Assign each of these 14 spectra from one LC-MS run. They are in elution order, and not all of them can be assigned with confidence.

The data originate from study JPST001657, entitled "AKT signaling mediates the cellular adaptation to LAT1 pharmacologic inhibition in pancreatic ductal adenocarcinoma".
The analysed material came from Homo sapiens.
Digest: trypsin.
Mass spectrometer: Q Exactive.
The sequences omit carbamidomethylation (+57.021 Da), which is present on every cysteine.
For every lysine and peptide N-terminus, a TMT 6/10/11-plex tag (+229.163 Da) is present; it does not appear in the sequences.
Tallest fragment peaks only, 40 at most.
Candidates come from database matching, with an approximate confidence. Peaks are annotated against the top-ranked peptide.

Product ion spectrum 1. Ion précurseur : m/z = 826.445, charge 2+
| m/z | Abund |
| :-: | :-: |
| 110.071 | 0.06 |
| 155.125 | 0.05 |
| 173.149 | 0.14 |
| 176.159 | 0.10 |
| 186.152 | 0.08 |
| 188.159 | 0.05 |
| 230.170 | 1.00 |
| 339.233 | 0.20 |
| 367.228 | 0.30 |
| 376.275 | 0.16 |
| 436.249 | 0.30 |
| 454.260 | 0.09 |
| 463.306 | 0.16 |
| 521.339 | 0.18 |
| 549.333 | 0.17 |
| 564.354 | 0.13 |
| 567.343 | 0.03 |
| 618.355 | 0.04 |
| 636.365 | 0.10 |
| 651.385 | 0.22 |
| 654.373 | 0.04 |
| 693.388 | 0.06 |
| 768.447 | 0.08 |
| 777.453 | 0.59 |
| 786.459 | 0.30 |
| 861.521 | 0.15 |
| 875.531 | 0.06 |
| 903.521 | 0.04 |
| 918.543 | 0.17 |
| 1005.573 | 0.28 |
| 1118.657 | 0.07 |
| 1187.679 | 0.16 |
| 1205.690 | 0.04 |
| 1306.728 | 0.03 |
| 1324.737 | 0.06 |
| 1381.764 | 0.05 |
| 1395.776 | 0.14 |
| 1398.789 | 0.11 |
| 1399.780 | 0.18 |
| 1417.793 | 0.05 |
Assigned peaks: imm H = 110.071 | tag ion = 230.170 | a1 = 339.233 | b1 = 367.228 | y1 = 376.275 | b2-H3PO4 = 436.249 | y2 = 463.306 | b3-H3PO4 = 549.333 | y3 = 564.354 | b4-H3PO4 = 636.365 | y4 = 651.385 | b5-H3PO4 = 693.388 | parent-H3PO4^2 = 777.453 | y6 = 861.521 | b7-H3PO4 = 903.521 | y7 = 918.543 | y8 = 1005.573 | y9 = 1118.657 | y10-H3PO4 = 1187.679
ID: HS(+79.97)ISGPISTSK
Certainty: moderate
Also possible: HSIS(+79.97)GPISTSK - very weak

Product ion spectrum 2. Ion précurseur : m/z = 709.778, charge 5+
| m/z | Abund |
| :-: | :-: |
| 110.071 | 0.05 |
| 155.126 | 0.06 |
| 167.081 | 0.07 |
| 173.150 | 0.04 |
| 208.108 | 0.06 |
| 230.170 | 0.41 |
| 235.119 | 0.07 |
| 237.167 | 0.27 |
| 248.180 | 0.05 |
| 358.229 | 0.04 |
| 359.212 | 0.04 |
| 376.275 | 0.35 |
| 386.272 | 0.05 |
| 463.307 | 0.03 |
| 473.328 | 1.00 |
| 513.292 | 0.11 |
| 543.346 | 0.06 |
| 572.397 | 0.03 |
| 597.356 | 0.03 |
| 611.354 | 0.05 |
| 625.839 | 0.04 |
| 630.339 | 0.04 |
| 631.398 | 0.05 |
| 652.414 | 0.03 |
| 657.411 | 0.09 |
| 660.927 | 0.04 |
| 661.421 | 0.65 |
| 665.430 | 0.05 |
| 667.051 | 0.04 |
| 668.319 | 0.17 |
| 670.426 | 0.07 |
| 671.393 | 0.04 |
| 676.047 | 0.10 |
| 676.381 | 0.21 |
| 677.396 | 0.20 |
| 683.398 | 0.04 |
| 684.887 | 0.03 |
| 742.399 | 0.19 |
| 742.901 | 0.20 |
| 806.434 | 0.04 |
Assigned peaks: imm H = 110.071 | tag ion = 230.170 | int. PH = 235.119 | y2^2 = 237.167 | b1 = 359.212 | y1 = 376.275 | y2 = 473.328 | b5^2 = 513.292 | int. GAGK = 543.346 | y3 = 572.397 | b7^2 = 611.354 | b4 = 668.319 | b13^3 = 676.047 | b13^3 isotope = 676.381 | b8^2 = 684.887 | b9^2 = 742.399 | b9^2 isotope = 742.901 | b11^2 = 806.434
ID: EGHDKPVFN(+0.98)GAGKPHS(+79.97)STSSPSVPK
Certainty: moderate
Also possible: EGHDKPVFNGAGKPHSSTSS(+79.97)PSVPK with an M+1 precursor - very weak

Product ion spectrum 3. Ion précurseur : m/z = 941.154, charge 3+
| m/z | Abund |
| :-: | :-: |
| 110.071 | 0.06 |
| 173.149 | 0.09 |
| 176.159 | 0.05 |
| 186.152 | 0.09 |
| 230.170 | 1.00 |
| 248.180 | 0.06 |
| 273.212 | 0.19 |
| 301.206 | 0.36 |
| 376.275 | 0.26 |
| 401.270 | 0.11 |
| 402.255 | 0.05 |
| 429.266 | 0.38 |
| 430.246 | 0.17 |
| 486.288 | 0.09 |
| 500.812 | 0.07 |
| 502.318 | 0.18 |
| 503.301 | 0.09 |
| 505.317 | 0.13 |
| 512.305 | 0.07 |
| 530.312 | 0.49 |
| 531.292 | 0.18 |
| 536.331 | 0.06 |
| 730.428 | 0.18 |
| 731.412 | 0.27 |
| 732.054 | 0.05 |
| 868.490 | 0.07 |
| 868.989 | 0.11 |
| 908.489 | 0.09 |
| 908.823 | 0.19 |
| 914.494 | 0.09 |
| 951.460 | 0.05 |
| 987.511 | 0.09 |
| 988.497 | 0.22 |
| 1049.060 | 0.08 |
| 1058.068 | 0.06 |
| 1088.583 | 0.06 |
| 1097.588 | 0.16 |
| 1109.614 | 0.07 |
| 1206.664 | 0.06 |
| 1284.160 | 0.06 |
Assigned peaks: tag ion = 230.170 | a1 = 273.212 | b1 = 301.206 | y1 = 376.275 | a2 = 401.270 | b2 = 429.266 | a3 = 502.318 | y2 = 505.317 | b3-H2O = 512.305 | b3 = 530.312 | y4 = 730.428 | b14-H3PO4^2 = 868.490 | b14-H3PO4^2 isotope = 868.989 | y6 = 987.511
ID: AQTPPGPSLSGSKS(+79.97)PCPQEK with an M+1 precursor
Certainty: very weak
Also possible: AQTPPGPS(+79.97)LSGSKSPCPQEK with an M+1 precursor - very weak; AQTPPGPS(+79.97)LSGSKSPCPQ(+0.98)EK - very weak; AQTPPGPSLS(+79.97)GSKSPCPQEK with an M+1 precursor - very weak

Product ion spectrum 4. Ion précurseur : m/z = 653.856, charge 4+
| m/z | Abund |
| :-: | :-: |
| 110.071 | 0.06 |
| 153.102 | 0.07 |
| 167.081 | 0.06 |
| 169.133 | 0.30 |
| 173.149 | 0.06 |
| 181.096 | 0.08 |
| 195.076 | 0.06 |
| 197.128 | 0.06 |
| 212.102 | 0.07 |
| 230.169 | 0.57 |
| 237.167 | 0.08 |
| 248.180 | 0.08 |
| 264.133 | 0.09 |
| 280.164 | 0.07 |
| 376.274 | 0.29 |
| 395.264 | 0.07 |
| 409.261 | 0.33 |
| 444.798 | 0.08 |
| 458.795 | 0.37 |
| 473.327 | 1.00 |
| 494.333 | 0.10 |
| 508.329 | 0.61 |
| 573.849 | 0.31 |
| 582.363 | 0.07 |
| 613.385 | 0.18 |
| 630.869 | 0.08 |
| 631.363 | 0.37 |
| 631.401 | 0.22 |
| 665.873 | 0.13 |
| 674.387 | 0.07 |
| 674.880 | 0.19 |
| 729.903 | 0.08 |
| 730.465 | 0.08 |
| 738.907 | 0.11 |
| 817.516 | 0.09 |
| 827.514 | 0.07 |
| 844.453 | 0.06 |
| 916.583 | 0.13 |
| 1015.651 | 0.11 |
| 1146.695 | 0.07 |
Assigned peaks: int. PV-CO = 169.133 | int. PV = 197.128 | tag ion = 230.169 | y2^2 = 237.167 | y1 = 376.274 | b3^2 = 409.261 | b4^2 = 458.795 | y2 = 473.327 | b5^2 = 508.329 | b6^2 = 573.849 | y4-H2O = 613.385 | b7^2 = 631.363 | y4 = 631.401 | b8-H2O^2 = 665.873 | b8^2 = 674.880 | b9-H2O^2 = 729.903 | y5 = 730.465 | b9^2 = 738.907 | b3 = 817.516 | y6 = 827.514 | b11-H3PO4^2 = 844.453 | b4 = 916.583 | b5 = 1015.651 | b6 = 1146.695
ID: KTEVVMN(+0.98)SQQT(+79.97)PVGTPK
Certainty: moderate
Also possible: KTEVVMNSQ(+0.98)QT(+79.97)PVGTPK - very weak

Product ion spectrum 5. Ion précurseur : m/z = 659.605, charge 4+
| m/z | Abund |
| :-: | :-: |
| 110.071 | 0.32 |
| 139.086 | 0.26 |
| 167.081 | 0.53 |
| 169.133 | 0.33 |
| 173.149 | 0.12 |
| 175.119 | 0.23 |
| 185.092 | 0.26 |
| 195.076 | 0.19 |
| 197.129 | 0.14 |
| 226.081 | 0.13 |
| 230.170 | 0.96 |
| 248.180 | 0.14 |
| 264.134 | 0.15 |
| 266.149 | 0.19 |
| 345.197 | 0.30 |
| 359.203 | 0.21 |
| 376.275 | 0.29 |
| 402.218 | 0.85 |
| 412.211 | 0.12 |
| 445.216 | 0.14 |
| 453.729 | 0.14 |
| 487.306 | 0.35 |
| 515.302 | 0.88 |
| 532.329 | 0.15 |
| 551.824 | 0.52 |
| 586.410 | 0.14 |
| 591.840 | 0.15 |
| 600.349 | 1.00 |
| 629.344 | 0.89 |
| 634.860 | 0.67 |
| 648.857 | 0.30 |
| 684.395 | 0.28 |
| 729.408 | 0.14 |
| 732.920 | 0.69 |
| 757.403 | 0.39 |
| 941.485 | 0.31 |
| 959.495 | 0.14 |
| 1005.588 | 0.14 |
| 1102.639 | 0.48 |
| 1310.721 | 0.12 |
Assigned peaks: int. PS-H2O = 167.081 | int. PV-CO = 169.133 | y1 = 175.119 | int. PS = 185.092 | int. PV = 197.129 | tag ion = 230.170 | b1 = 345.197 | y3 = 359.203 | b2 = 402.218 | a3 = 487.306 | b3 = 515.302 | y8^2 = 551.824 | y9-NH3^2 = 591.840 | y9^2 = 600.349 | b4 = 629.344 | parent-H3PO4^4 = 634.860 | y11-H3PO4^2 = 684.395 | a5 = 729.408 | y12-H3PO4^2 = 732.920 | b5 = 757.403 | b7-H2O = 941.485 | b7 = 959.495 | y7 = 1005.588 | y8 = 1102.639
ID: DGLNQTTIPVS(+79.97)PPSTTKPSR with an M+1 precursor
Certainty: very strong
Also possible: none

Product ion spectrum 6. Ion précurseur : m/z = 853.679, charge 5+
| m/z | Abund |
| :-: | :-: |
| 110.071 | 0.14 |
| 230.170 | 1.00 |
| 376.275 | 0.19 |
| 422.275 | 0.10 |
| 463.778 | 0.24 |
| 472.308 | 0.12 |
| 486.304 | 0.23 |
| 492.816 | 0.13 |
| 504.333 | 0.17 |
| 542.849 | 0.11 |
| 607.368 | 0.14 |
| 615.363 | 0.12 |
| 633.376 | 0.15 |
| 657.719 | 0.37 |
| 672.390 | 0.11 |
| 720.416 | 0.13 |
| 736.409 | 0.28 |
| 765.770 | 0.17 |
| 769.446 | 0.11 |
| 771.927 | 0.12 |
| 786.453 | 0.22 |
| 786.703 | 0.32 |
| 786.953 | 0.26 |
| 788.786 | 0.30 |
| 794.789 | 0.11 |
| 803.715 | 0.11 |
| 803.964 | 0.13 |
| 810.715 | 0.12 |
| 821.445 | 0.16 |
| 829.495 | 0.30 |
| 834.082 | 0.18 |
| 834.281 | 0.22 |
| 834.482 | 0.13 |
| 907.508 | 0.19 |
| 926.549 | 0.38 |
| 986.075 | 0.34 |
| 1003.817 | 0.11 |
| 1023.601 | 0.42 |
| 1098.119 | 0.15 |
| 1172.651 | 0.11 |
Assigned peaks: tag ion = 230.170 | y1 = 376.275 | b3^2 = 422.275 | y6^2 = 463.778 | b4^2 = 486.304 | y2 = 504.333 | b5^2 = 542.849 | b6^2 = 607.368 | y3-H2O = 615.363 | y3 = 633.376 | b11^3 = 657.719 | b8^2 = 736.409 | b9^2 = 771.927 | y5 = 829.495 | int. PPEPEK = 907.508 | y6 = 926.549 | b11^2 = 986.075 | y7 = 1023.601 | y16-H3PO4^2 = 1098.119
ID: KQQQLEEEAAKPPEPEKPVS(+79.97)PPPVEQK with an M+1 precursor
Certainty: very strong
Also possible: none

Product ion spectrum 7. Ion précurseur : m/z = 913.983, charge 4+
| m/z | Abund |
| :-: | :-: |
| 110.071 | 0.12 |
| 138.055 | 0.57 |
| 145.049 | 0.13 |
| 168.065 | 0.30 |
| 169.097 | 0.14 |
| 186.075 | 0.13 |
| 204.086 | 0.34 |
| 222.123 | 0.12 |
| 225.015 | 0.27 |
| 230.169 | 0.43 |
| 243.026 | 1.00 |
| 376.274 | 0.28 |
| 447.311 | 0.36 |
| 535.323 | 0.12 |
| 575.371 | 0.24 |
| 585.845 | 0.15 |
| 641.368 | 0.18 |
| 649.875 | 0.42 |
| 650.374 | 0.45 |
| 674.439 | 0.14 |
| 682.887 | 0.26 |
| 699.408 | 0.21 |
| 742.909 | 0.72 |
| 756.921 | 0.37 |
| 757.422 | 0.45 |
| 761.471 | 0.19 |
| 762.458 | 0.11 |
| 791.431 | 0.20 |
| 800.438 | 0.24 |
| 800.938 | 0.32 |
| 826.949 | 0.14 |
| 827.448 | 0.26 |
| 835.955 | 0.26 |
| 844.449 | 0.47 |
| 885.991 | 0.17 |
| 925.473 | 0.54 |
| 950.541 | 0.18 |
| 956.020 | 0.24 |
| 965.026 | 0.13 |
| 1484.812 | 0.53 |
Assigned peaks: tag ion = 230.169 | y1 = 376.274 | y2 = 447.311 | b6^2 = 535.323 | y3 = 575.371 | b7^2 = 585.845 | b8-NH3^2 = 641.368 | b8^2 = 649.875 | b8^2 isotope = 650.374 | y4 = 674.439 | b9^2 = 699.408 | b10^2 = 756.921 | b10^2 isotope = 757.422 | y5 = 761.471 | b11-H2O^2 = 791.431 | b11^2 = 800.438 | b11^2 isotope = 800.938 | b12-H2O^2 = 826.949 | b12-NH3^2 = 827.448 | b12^2 = 835.955 | b15-NH3^2 = 956.020
ID: KQEGPATQVDSAVGTLPATS(+79.97)PQSTSVQAK with an M+2 precursor
Certainty: very weak
Also possible: KQEGPATQVDSAVGTLPATSPQS(+79.97)TSVQAK with an M+2 precursor - very weak; KQEGPATQVDS(+79.97)AVGTLPATSPQSTSVQAK with an M+2 precursor - very weak; KQEGPATQVDSAVGTLPATSPQST(+79.97)SVQAK with an M+2 precursor - very weak

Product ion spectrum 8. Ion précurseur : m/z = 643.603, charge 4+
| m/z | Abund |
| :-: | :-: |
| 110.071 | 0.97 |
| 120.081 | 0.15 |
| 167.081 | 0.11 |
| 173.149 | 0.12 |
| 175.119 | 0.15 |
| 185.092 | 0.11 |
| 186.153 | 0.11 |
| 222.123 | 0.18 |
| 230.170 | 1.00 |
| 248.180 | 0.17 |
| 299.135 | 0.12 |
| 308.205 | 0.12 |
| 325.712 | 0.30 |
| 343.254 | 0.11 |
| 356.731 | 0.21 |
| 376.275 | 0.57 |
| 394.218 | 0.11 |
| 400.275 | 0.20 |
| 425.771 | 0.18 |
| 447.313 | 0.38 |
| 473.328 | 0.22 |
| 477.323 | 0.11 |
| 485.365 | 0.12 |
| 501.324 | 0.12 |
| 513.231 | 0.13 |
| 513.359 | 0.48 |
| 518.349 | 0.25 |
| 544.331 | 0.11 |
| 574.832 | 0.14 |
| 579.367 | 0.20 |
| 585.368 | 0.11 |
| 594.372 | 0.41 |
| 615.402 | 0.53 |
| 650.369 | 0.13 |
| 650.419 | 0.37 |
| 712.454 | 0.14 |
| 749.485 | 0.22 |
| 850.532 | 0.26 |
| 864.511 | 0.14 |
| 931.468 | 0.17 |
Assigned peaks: imm H = 110.071 | int. PS-H2O = 167.081 | int. PS = 185.092 | tag ion = 230.170 | int. PSN = 299.135 | y4^2 = 308.205 | b4^2 = 325.712 | b1 = 343.254 | y5^2 = 356.731 | y1 = 376.275 | b2 = 400.275 | b6^2 = 425.771 | y2 = 447.313 | a3 = 485.365 | y3-NH3 = 501.324 | int. PSNVD = 513.231 | b3 = 513.359 | y3 = 518.349 | b9^2 = 574.832 | y4 = 615.402 | b4 = 650.419 | y5 = 712.454 | b5 = 749.485 | b6 = 850.532
ID: LGLHVTPSNVDQVST(+79.97)PPAAK with an M+2 precursor
Certainty: moderate
Also possible: LGLHVTPSNVDQVS(+79.97)TPPAAK with an M+2 precursor - very weak

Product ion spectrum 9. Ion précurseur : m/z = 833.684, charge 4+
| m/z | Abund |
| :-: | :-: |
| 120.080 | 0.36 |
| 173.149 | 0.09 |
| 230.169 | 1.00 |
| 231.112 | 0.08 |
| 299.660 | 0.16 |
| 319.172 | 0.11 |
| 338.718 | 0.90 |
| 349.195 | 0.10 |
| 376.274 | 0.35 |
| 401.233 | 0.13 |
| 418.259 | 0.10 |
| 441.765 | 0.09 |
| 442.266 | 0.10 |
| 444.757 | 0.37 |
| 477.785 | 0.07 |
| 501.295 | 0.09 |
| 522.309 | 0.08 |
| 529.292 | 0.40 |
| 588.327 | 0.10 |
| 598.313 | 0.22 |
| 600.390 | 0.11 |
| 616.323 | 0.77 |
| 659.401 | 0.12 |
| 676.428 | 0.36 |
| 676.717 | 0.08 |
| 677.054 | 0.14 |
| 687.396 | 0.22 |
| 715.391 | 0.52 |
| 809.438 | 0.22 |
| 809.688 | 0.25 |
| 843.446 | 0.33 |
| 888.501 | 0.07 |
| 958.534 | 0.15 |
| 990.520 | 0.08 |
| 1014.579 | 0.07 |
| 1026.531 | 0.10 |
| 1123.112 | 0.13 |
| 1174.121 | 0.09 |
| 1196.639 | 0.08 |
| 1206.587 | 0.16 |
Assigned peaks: imm F = 120.080 | tag ion = 230.169 | y4^2 = 338.718 | y1 = 376.274 | b3 = 401.233 | y6^2 = 444.757 | a4 = 501.295 | b4 = 529.292 | a5 = 588.327 | b5-H2O = 598.313 | b5 = 616.323 | y4-NH3 = 659.401 | y4 = 676.428 | a6 = 687.396 | b6 = 715.391 | b7 = 843.446 | y6 = 888.501 | b8 = 990.520 | y14-H3PO4^2 = 1014.579 | b10 = 1206.587
ID: GGGQSVQFTDIET(+79.97)LKQESPN(+0.98)GSRK
Certainty: strong
Also possible: none

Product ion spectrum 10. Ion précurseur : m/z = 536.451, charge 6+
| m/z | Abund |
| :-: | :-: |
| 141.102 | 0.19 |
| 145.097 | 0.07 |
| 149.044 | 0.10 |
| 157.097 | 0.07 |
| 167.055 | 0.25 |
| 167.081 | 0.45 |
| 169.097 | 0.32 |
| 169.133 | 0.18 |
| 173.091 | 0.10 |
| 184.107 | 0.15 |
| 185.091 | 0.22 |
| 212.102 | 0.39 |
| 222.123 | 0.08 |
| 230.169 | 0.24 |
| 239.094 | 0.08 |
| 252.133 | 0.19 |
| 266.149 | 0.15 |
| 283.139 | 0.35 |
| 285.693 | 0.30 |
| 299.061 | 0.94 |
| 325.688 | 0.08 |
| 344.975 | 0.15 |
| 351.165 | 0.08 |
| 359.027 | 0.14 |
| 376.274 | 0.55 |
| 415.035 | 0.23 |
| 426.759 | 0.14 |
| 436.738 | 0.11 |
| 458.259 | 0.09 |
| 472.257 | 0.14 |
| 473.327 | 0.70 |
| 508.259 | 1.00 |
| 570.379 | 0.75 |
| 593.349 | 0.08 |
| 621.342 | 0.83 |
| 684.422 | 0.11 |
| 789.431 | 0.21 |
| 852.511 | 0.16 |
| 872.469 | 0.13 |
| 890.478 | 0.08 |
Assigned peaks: int. PA-CO = 141.102 | int. AT-CO = 145.097 | int. SP-CO = 157.097 | int. SP-H2O = 167.081 | int. PA = 169.097 | int. AT = 173.091 | int. PN-CO = 184.107 | int. SP = 185.091 | int. PN = 212.102 | tag ion = 230.169 | int. PAN = 283.139 | y3^2 = 285.693 | y1 = 376.274 | y6^2 = 426.759 | y2 = 473.327 | b2 = 508.259 | y3 = 570.379 | a3 = 593.349 | b3 = 621.342 | y4 = 684.422 | b5 = 789.431 | y6 = 852.511 | b6-H3PO4 = 872.469
ID: YDIPAT(+79.97)AATATSPTPNPVPSVPANPPK with an M+1 precursor
Certainty: weak
Also possible: YDIPATAATATS(+79.97)PTPNPVPSVPANPPK with an M+1 precursor - very weak; YDIPATAATATSPT(+79.97)PNPVPSVPANPPK with an M+1 precursor - very weak; YDIPATAAT(+79.97)ATSPTPNPVPSVPANPPK with an M+1 precursor - very weak

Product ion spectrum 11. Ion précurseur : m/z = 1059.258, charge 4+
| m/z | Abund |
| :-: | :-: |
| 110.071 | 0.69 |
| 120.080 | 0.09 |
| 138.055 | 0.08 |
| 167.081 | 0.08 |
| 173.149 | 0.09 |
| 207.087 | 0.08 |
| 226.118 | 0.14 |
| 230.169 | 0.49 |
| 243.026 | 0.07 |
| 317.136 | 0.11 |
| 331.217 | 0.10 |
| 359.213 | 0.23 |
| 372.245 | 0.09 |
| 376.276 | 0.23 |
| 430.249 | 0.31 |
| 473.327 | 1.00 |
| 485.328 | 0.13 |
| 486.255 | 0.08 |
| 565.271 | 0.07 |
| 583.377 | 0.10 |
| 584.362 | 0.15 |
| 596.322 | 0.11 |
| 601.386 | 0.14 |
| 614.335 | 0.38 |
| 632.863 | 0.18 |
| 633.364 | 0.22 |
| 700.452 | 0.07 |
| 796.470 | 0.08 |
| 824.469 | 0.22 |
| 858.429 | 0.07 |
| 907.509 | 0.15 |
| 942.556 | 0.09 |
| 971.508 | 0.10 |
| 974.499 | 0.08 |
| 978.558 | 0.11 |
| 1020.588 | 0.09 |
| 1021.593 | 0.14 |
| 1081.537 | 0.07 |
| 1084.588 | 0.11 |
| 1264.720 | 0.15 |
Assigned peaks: imm H = 110.071 | imm F = 120.080 | int. PQ = 226.118 | tag ion = 230.169 | a1 = 331.217 | b1 = 359.213 | y1 = 376.276 | b2 = 430.249 | y2 = 473.327 | int. PPQQN = 565.271 | y3-H2O = 583.377 | y3-NH3 = 584.362 | b4-H2O = 596.322 | y3 = 601.386 | b4 = 614.335 | y9^2 = 632.863 | y9^2 isotope = 633.364 | y4 = 700.452 | a6 = 796.470 | b6 = 824.469 | b7-CH4SO = 907.509 | y6 = 942.556 | b7 = 971.508 | b8-CH4SO = 1020.588 | b8-CH4SO isotope = 1021.593 | b8 = 1084.588 | y9 = 1264.720
ID: EAPSPLM(+15.99)IHS(+79.97)PQMSQFQSLTHQS(+79.97)PPQQNVQPK with an M+2 precursor
Certainty: weak
Also possible: EAPSPLM(+15.99)IHS(+79.97)PQMSQFQS(+79.97)LTHQSPPQQNVQPK with an M+2 precursor - very weak; EAPSPLM(+15.99)IHS(+79.97)PQMS(+79.97)QFQSLTHQSPPQQNVQPK with an M+2 precursor - very weak; EAPSPLM(+15.99)IHS(+79.97)PQMSQFQSLT(+79.97)HQSPPQQNVQPK with an M+2 precursor - very weak

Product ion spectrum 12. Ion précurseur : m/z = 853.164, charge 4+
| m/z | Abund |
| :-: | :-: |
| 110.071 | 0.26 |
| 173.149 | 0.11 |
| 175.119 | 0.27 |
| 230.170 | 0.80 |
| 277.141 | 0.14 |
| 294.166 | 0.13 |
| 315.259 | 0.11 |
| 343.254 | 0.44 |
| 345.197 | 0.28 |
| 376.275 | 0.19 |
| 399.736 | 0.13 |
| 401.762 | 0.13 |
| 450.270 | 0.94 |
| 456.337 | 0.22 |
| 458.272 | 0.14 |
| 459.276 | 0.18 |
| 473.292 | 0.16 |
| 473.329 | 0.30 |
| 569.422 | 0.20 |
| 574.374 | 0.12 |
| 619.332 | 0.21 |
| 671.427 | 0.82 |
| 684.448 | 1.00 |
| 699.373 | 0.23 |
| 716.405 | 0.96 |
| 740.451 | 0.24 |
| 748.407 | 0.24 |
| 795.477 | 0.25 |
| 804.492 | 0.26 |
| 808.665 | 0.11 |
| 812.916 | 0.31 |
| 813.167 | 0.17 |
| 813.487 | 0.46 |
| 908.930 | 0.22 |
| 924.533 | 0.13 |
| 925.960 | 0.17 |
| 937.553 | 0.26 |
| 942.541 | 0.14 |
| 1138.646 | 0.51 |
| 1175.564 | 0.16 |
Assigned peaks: imm H = 110.071 | y1 = 175.119 | tag ion = 230.170 | b1 = 345.197 | b4-H3PO4^2 = 450.270 | y4-CH4SO = 458.272 | b2-H2O = 684.448 | y12-CH4SO^2 = 716.405 | y12^2 = 748.407 | b3-NH3 = 813.487 | y10-CH4SO = 1138.646
ID: DKQS(+79.97)PSQANGCSDHRPIDILEM(+15.99)LSR with an M+1 precursor
Certainty: very weak
Also possible: DKQSPSQAN(+0.98)GCS(+79.97)DHRPIDILEM(+15.99)LSR - very weak; DKQSPS(+79.97)QANGCSDHRPIDILEM(+15.99)LSR with an M+1 precursor - very weak; DKQSPSQANGCS(+79.97)DHRPIDILEM(+15.99)LSR with an M+1 precursor - very weak

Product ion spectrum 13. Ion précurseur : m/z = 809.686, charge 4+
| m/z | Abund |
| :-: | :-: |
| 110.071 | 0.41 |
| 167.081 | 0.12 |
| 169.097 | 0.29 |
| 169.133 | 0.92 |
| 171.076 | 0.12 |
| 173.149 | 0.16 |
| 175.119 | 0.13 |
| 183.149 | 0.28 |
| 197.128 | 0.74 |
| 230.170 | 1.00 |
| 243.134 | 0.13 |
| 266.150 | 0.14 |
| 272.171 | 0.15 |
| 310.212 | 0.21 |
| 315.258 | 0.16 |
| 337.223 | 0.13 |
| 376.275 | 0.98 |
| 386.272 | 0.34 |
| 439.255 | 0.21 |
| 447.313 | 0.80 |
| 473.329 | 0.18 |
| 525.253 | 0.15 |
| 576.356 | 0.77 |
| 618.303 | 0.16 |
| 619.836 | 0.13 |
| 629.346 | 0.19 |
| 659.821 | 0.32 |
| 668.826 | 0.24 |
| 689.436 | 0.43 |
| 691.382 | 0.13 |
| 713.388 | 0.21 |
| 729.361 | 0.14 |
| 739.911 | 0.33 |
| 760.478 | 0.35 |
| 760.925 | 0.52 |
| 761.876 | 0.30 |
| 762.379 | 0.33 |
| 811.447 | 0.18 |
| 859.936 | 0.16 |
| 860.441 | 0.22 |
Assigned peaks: tag ion = 230.170 | int. PAP = 266.150 | int. PVI = 310.212 | y1 = 376.275 | b1 = 386.272 | int. PVIE = 439.255 | y2 = 447.313 | y3 = 576.356 | b10-H2O^2 = 668.826 | y4 = 689.436 | y5 = 760.478 | b12^2 = 761.876 | b12^2 isotope = 762.379 | b14^2 = 859.936 | b14^2 isotope = 860.441
ID: RPSTSQTVST(+79.97)PAPVPVIESTEAIEAK with an M+2 precursor
Certainty: weak
Also possible: RPSTSQTVS(+79.97)TPAPVPVIESTEAIEAK with an M+2 precursor - very weak; RPSTSQT(+79.97)VSTPAPVPVIESTEAIEAK with an M+2 precursor - very weak; RPSTS(+79.97)QTVSTPAPVPVIESTEAIEAK with an M+2 precursor - very weak

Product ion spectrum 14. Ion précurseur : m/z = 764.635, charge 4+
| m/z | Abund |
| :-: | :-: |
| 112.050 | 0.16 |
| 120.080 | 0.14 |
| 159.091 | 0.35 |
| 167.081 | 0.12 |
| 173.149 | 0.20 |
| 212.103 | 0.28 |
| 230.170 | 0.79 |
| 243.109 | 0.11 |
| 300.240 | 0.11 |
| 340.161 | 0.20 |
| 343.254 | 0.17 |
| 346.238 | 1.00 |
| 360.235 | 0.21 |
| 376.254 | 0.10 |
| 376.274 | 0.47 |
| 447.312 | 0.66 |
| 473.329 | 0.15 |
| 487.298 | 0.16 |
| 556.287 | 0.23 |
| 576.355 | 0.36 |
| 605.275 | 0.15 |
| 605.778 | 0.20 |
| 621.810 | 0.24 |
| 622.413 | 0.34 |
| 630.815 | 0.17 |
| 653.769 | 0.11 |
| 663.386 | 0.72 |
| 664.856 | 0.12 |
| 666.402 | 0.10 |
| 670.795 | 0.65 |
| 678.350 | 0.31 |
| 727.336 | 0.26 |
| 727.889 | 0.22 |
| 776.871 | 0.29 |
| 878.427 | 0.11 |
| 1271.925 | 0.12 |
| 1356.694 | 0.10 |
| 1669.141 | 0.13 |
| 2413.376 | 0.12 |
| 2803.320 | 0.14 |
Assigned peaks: imm W = 159.091 | int. PN = 212.103 | tag ion = 230.170 | int. NQ = 243.109 | int. PNQ = 340.161 | y1 = 376.274 | y2 = 447.312 | b3-H3PO4 = 556.287 | y3 = 576.355 | b8^2 = 605.275 | b8^2 isotope = 605.778 | b9-H3PO4^2 = 621.810 | y4 = 663.386 | b9^2 = 670.795 | b10-H3PO4^2 = 678.350 | b10^2 = 727.336 | b11-H3PO4^2 = 727.889 | b11^2 = 776.871
ID: S(+79.97)QERDNLGMLVWSPNQNLSEAK with an M+1 precursor
Certainty: moderate
Also possible: S(+79.97)QERDNLGMLVWSPN(+0.98)QNLSEAK - very weak